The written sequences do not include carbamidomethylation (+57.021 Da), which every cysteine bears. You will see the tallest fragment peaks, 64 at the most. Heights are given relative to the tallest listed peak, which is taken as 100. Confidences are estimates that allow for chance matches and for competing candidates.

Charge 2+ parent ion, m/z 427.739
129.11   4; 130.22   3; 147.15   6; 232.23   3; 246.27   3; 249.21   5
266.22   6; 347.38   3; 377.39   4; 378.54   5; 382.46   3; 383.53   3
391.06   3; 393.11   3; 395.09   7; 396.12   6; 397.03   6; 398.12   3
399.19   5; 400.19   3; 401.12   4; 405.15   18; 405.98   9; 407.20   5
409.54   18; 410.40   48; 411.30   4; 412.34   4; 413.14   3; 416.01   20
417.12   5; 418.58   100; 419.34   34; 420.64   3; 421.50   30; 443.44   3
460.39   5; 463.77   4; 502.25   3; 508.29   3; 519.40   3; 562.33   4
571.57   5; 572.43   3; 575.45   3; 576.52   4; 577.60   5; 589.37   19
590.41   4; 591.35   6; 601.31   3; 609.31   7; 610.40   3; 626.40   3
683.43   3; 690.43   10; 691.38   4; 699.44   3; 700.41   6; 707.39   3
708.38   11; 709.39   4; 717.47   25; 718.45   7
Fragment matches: 147.15 [y1 +K], 246.27 [y2 +V], 347.38 [y3 +T], 460.39 [y4 +L], 589.37 [y5 +E], 717.47 [y6 +Q], 266.22 [b2 +HQ], 508.29 [b4 +EL], 609.31 [b5 +T], 708.38 [b6 +V], 129.11 [y1-H2O], 699.44 [y6-H2O], 700.41 [y6-NH3], 249.21 [b2-NH3], 591.35 [b5-H2O], 690.43 [b6-H2O], 418.58 [precursor-H2O++], 590.41 [y5 iso1], 610.40 [b5 iso1], 709.39 [b6 iso1], 718.45 [y6 iso1]
Best hit: HQELTVK, confident, 99%
Modified residues: none
Formula: C37H63N11O12
Bond coverage: 6 of 6

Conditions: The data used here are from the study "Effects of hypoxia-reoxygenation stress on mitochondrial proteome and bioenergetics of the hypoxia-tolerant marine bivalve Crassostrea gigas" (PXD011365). Sample from Magallana gigas. Recorded for this sample: material: gill mitochondria; extract: phosphoprotein-enriched mitochondrial proteins. Proteolysis was carried out with trypsin. Fragment masses are of low resolution, good to about 0.5 m/z.